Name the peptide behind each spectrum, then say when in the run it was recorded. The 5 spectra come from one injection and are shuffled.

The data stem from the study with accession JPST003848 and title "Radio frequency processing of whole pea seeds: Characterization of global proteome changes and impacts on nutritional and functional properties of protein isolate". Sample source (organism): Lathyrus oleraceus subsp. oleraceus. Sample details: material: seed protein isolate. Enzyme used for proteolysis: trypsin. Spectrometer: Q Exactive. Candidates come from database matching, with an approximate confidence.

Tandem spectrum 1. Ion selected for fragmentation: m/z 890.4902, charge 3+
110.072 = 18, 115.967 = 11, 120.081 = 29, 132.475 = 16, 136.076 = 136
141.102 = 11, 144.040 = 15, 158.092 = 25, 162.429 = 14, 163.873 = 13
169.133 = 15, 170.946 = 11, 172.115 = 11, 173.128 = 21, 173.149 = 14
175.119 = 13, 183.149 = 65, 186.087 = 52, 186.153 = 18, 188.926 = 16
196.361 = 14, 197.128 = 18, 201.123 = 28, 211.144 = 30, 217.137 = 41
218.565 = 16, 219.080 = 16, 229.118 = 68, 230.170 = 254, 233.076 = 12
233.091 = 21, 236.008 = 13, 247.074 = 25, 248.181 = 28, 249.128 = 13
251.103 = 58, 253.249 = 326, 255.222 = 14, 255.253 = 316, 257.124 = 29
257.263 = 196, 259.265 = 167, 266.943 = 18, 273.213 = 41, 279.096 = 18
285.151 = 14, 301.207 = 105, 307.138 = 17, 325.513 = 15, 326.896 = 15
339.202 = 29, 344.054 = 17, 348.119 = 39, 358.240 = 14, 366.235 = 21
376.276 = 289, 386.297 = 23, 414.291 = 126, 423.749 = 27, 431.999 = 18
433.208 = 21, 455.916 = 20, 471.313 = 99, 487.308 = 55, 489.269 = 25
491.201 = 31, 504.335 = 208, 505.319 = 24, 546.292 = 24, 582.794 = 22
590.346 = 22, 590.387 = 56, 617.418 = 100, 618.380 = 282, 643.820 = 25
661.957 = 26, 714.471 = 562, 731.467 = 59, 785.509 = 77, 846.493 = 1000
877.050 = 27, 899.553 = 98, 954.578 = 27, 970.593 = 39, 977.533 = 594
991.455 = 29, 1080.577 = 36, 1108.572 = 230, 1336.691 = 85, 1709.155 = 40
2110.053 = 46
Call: [TMT6plex]-AIGFIDMMIDYSIANAPLQK[TMT6plex] (99%)
Matched peaks:
- F immonium, 120.08
- Y immonium, 136.08
- internal AN-CO, 158.09
- internal SI-CO, 173.13
- internal PL-CO, 183.15
- internal AN, 186.09
- internal SI, 201.12
- internal PL, 211.14
- internal DM-CO, 219.08
- internal ID, 229.12
- cleaved tag, 230.17
- internal YS-H2O, 233.09
- internal DM, 247.07
- internal YS, 251.10
- internal ANA, 257.12
- a1, 273.21
- internal DY, 279.10
- b1, 301.21
- internal PLQ, 339.20
- y1, 376.28
- a2, 386.30
- b2, 414.29
- internal GFID, 433.21
- b3, 471.31
- y2-NH3, 487.31
- internal IDMM, 491.20
- y2, 504.34
- a4, 590.39
- y3, 617.42
- b4, 618.38
- y4, 714.47
- b5, 731.47
- y5, 785.51
- b6, 846.49
- y6, 899.55
- y7, 970.59
- b7, 977.53
- a8, 1080.58
- b8, 1108.57
- b10, 1336.69
tR = 104.4 min

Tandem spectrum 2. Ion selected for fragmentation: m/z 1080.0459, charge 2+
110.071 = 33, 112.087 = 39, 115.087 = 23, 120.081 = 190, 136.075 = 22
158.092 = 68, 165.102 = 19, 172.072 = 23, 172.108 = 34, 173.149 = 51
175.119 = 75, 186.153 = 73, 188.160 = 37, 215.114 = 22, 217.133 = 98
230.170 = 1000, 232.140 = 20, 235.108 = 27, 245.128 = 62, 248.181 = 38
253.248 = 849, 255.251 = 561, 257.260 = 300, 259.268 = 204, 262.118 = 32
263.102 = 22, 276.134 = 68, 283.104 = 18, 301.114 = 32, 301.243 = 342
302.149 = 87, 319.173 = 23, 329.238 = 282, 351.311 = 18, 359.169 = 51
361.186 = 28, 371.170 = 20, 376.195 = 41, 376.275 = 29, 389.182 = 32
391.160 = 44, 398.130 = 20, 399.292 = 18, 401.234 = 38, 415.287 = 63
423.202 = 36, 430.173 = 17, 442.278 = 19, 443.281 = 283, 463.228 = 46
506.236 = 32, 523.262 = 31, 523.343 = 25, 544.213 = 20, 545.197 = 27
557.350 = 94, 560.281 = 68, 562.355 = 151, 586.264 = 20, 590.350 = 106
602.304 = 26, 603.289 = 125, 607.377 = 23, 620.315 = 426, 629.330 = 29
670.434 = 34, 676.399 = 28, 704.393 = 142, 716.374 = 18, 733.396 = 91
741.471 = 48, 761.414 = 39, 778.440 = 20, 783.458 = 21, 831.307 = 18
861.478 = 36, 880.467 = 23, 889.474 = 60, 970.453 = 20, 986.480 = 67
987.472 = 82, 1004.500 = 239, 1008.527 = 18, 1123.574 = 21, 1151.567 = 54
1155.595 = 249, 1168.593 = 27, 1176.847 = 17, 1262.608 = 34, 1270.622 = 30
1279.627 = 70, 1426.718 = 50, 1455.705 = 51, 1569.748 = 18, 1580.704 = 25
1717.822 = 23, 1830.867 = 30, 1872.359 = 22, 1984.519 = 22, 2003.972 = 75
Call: [TMT6plex]-VNFNGQDFQFIPFGSGR (99%)
Matched peaks:
- R-NH3 immonium, 112.09
- F immonium, 120.08
- y1-NH3, 158.09
- internal NG, 172.07
- y1, 175.12
- y2-NH3, 215.11
- internal PF-CO, 217.13
- cleaved tag, 230.17
- y2, 232.14
- internal DF-CO, 235.11
- internal PF, 245.13
- internal NF, 262.12
- internal DF, 263.10
- internal FQ, 276.13
- internal GQD, 301.11
- a1, 301.24
- y3-NH3, 302.15
- y3, 319.17
- b1, 329.24
- y4-NH3, 359.17
- y4, 376.20
- internal PFGS, 389.18
- internal QDF, 391.16
- a2, 415.29
- internal FQF, 423.20
- b2, 443.28
- y5-NH3, 506.24
- y5, 523.26
- a3, 562.36
- b3, 590.35
- y6-H2O, 602.30
- y6-NH3, 603.29
- y6, 620.32
- a4, 676.40
- b4, 704.39
- y7-NH3, 716.37
- y7, 733.40
- b5, 761.41
- a6, 861.48
- y8, 880.47
- b6, 889.47
- b7-NH3, 987.47
- b7, 1004.50
- y9, 1008.53
- a8, 1123.57
- b8, 1151.57
- y10, 1155.60
- b9-NH3, 1262.61
- y11, 1270.62
- b9, 1279.63
- y13, 1455.71
- y14, 1569.75
- y16, 1830.87
tR = 79.2 min

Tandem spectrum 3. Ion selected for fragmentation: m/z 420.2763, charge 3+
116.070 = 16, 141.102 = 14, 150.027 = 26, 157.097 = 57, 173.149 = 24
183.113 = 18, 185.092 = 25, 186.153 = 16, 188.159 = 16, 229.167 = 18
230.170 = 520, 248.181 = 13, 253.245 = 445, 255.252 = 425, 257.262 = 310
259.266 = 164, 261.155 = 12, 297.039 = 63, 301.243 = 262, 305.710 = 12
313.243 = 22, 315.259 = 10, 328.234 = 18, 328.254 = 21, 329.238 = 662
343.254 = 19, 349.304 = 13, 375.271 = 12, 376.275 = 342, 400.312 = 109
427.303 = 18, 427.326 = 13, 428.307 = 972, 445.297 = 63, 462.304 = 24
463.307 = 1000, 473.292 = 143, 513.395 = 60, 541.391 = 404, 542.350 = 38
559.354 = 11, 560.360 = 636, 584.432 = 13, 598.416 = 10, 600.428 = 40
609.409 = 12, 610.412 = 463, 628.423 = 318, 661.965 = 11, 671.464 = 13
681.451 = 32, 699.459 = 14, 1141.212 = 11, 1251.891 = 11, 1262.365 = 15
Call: [TMT6plex]-VVISAPSK[TMT6plex] (99%)
Matched peaks:
- internal PS-CO, 157.10
- internal PS, 185.09
- cleaved tag, 230.17
- a1, 301.24
- b1, 329.24
- y1, 376.28
- a2, 400.31
- b2, 428.31
- y2-H2O, 445.30
- y2, 463.31
- a3, 513.40
- b3, 541.39
- y3-H2O, 542.35
- y3, 560.36
- a4, 600.43
- b4-H2O, 610.41
- b4, 628.42
- a5, 671.46
- b5-H2O, 681.45
- b5, 699.46
tR = 46.4 min

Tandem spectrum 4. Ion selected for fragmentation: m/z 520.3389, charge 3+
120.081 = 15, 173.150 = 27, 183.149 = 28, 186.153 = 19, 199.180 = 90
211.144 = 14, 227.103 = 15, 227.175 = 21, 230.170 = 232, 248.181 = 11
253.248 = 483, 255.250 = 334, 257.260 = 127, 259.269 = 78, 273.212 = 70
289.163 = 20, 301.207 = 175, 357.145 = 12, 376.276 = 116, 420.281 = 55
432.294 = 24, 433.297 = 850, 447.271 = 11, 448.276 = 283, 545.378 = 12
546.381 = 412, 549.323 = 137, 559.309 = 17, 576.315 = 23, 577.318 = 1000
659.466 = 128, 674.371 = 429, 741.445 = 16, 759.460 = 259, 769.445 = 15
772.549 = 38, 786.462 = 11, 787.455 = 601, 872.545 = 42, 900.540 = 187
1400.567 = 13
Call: [TMT6plex]-AFEPILLLGK[TMT6plex] (99%)
Matched peaks:
- F immonium, 120.08
- internal PI-CO, 183.15
- internal IL-CO, 199.18
- internal PI, 211.14
- internal EP, 227.10
- internal IL, 227.18
- cleaved tag, 230.17
- a1, 273.21
- b1, 301.21
- y1, 376.28
- a2, 420.28
- y2, 433.30
- b2, 448.28
- y3, 546.38
- a3, 549.32
- b3-H2O, 559.31
- b3, 577.32
- y4, 659.47
- b4, 674.37
- a5, 759.46
- b5-H2O, 769.45
- y5, 772.55
- b5, 787.46
- a6, 872.55
- b6, 900.54
tR = 81.6 min

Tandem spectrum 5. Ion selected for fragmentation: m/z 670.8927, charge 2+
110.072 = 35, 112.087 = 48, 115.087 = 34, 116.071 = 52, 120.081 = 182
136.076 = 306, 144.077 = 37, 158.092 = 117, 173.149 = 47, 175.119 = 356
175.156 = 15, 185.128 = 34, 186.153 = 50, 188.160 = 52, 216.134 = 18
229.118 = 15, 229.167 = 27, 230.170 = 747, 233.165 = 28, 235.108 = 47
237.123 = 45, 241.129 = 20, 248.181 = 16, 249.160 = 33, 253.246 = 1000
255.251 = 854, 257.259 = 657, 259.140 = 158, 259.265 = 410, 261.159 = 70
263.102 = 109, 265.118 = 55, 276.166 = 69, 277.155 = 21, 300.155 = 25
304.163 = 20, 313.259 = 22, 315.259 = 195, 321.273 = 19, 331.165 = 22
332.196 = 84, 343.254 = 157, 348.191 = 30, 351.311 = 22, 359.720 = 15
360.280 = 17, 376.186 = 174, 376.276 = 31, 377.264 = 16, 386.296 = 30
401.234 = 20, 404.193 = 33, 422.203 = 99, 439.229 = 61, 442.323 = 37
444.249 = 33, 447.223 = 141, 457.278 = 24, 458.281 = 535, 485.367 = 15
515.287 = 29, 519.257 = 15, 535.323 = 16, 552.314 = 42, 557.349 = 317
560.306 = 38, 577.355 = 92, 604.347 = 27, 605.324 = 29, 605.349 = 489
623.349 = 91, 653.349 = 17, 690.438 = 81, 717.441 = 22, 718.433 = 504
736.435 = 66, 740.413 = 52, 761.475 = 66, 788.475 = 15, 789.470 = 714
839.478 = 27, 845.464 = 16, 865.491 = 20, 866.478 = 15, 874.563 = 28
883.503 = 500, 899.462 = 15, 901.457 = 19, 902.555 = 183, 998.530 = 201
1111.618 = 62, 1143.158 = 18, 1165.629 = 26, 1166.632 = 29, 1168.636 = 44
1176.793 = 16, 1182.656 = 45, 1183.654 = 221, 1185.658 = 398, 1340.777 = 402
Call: [TMT6plex]-IDFLALYTR (99%)
Matched peaks:
- R-NH3 immonium, 112.09
- F immonium, 120.08
- Y immonium, 136.08
- y1-NH3, 158.09
- y1, 175.12
- internal LA, 185.13
- cleaved tag, 230.17
- internal FL-CO, 233.17
- internal DF-CO, 235.11
- internal YT-CO, 237.12
- internal LY-CO, 249.16
- y2-NH3, 259.14
- internal FL, 261.16
- internal DF, 263.10
- internal YT, 265.12
- y2, 276.17
- internal LY, 277.16
- a1, 315.26
- internal FLA, 332.20
- b1, 343.25
- internal ALY, 348.19
- internal DFL, 376.19
- y3-NH3, 422.20
- y3, 439.23
- internal DFLA, 447.22
- b2, 458.28
- y4, 552.31
- a3, 577.36
- b3, 605.35
- y5, 623.35
- a4, 690.44
- b4, 718.43
- y6, 736.44
- a5, 761.48
- b5, 789.47
- y7-H2O, 865.49
- y7-NH3, 866.48
- a6, 874.56
- y7, 883.50
- b6, 902.56
- y8, 998.53
- prec, 1340.78
tR = 76.9 min